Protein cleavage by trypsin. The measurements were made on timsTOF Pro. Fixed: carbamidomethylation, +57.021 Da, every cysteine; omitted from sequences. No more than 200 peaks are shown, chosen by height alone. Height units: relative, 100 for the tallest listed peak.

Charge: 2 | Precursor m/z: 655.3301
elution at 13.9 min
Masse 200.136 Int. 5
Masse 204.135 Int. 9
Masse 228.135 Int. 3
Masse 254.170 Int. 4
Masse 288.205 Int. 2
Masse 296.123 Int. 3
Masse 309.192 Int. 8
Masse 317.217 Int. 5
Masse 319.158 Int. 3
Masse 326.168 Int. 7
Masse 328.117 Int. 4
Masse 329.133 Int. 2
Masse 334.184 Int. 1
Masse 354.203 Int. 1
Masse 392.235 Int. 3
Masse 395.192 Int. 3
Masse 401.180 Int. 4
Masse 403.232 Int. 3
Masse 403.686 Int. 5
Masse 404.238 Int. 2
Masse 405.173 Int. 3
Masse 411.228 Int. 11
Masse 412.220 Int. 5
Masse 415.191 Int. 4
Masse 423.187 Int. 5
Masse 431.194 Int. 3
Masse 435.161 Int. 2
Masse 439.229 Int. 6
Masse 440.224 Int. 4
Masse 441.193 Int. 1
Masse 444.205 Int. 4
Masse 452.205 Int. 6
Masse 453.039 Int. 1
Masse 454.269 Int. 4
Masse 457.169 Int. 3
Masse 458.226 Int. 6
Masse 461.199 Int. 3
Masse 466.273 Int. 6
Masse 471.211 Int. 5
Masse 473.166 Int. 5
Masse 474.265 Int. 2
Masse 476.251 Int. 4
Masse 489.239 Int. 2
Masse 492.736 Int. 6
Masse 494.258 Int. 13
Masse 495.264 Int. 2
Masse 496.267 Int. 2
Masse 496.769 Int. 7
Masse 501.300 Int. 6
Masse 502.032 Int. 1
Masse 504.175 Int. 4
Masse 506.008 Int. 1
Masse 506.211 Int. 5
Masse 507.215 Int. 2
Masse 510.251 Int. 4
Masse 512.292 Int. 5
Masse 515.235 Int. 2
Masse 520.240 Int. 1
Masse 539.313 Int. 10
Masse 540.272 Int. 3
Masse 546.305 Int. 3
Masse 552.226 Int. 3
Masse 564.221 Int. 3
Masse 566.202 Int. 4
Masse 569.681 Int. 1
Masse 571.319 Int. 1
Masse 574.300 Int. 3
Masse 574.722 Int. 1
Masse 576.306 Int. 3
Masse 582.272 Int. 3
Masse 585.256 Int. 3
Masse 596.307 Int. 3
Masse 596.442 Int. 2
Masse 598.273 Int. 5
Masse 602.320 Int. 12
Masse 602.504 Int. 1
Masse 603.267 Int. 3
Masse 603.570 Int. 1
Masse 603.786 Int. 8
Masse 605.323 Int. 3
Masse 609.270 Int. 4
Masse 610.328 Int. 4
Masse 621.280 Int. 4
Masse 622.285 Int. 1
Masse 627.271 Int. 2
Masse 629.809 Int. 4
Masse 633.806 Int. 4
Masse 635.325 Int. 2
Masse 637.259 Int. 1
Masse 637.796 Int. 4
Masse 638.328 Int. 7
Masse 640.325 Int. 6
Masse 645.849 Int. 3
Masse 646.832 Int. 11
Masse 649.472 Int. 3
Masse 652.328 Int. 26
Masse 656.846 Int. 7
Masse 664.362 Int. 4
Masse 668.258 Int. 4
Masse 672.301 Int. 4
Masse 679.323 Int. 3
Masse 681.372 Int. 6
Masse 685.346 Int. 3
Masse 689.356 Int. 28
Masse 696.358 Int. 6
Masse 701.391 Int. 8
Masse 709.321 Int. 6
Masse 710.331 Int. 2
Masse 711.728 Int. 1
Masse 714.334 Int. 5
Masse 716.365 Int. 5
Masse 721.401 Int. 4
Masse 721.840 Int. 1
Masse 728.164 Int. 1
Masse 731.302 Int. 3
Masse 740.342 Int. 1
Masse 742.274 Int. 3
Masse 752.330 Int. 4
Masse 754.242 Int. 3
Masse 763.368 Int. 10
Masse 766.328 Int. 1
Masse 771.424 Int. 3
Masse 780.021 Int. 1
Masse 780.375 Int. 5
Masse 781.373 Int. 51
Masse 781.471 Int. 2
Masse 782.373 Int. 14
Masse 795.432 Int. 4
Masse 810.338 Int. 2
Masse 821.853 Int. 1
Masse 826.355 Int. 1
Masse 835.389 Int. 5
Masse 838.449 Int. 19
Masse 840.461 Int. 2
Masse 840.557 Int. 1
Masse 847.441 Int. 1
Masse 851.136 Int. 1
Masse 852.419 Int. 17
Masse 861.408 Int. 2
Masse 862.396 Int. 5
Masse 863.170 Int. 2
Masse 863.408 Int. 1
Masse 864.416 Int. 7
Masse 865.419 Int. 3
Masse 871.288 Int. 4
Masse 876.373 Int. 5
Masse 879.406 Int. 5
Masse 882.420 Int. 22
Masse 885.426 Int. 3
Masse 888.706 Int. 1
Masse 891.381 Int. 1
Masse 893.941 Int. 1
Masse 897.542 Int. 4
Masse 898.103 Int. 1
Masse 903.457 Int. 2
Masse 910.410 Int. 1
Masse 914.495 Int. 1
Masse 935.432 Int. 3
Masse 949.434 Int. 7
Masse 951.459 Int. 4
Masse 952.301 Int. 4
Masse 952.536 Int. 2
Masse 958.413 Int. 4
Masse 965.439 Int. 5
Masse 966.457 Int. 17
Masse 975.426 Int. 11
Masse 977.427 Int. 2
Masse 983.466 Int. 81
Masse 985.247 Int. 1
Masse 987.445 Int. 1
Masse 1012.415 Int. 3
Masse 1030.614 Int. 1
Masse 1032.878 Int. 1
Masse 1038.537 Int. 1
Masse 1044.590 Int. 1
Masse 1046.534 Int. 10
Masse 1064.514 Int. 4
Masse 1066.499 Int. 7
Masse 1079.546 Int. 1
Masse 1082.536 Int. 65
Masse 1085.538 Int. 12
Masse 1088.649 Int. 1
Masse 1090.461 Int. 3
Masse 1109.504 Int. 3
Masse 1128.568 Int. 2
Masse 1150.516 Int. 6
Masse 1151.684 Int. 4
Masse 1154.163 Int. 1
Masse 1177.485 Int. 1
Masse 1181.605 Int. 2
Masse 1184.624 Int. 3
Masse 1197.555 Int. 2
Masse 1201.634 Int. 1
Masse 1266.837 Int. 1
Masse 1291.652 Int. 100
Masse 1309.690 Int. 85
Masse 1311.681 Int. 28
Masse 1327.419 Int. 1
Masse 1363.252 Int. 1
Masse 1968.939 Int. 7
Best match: QVVTTEGYDLGK
How sure: almost certain, 99%
Close rivals: none close
Modifications: none | Chemical formula: C57H92N14O21 | Bond coverage: 8 of 11 | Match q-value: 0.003 | Measured neutral mass: 1308.646 Da | Specificity: one end was not made by the enzyme | Order taken from the database: G7-D9, G11-K12
Annotation: 200.136 = a2, 204.135 = y2, 228.135 = b2, 309.192 = b3-18, 317.217 = y3, 411.228 = b4-17, 640.325 = b6-18, 652.328 = y6, 763.368 = y7-18, 781.373 = y7, 782.373 = y7 13C, 861.408 = b8-17, 864.416 = y8-18, 865.419 = y8-18 13C, 882.420 = y8, 983.466 = y9, 1064.514 = y10-18, 1082.536 = y10, 1181.605 = y11